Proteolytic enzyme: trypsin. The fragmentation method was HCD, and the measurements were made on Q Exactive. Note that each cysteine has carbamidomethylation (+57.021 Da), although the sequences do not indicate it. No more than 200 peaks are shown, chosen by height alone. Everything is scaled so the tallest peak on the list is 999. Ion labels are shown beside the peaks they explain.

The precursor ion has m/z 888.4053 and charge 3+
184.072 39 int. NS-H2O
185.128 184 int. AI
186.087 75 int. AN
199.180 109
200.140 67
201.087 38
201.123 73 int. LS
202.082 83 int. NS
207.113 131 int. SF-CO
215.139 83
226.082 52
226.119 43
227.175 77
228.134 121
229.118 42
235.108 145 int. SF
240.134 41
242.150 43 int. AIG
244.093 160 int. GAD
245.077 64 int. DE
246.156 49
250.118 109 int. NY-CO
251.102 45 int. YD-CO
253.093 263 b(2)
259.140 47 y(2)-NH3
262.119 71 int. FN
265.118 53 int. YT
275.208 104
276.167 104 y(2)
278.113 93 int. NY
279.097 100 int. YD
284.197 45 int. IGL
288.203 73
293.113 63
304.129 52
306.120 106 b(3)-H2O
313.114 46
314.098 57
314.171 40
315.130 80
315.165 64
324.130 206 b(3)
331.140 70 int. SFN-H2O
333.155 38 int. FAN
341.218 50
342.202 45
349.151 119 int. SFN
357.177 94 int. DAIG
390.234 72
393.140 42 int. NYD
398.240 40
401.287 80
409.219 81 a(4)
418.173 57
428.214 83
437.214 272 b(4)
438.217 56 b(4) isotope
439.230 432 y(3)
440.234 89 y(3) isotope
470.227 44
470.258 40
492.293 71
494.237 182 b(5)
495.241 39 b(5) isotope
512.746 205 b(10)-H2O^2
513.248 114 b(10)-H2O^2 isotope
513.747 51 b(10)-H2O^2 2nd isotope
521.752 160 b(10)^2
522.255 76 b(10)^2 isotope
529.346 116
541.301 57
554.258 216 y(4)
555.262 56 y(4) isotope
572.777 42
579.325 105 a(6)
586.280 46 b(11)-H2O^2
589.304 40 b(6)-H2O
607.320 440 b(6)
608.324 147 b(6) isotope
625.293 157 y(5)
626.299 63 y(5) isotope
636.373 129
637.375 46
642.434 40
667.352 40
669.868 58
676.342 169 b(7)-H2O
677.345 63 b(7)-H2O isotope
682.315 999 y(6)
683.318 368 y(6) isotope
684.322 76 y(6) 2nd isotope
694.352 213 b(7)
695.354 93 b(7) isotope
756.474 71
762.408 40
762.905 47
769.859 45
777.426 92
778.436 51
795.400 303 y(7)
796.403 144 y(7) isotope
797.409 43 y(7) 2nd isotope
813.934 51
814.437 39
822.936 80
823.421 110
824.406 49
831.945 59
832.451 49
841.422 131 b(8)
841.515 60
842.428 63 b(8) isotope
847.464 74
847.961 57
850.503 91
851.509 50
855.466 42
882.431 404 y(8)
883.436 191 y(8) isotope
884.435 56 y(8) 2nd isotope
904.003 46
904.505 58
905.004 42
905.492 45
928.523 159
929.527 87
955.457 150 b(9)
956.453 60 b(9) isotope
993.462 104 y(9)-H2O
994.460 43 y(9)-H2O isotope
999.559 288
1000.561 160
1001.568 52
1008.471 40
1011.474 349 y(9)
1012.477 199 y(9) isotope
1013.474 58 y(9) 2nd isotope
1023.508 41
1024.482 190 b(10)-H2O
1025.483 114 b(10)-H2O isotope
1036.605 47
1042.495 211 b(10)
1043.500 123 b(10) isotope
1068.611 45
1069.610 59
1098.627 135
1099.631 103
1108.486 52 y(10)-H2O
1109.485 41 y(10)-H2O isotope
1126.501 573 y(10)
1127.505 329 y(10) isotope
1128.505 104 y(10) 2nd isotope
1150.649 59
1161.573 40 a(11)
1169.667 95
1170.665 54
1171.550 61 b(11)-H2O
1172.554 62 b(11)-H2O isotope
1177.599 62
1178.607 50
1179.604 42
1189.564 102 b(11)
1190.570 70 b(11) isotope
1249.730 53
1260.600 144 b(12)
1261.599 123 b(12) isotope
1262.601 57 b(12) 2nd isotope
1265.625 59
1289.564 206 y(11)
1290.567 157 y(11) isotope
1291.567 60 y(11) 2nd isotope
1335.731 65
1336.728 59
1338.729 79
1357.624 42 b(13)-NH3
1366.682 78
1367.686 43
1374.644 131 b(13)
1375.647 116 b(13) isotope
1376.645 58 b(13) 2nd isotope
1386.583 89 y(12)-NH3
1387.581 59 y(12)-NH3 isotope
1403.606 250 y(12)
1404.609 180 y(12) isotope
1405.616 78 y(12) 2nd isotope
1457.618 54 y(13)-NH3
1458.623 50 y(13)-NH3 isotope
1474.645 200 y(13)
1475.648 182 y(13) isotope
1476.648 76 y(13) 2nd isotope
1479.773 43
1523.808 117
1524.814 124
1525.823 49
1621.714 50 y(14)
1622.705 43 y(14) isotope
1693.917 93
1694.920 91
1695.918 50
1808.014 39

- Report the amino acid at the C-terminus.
  Arginine, i.e. R.

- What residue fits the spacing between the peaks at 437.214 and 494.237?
  The difference is 57.023, which corresponds to glycine (G), residue mass 57.021.

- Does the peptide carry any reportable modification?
  Negative.

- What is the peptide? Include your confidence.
  HDAIGLSFNSFANYDESLGADYTR
Est. probability: 99%
Close rivals: none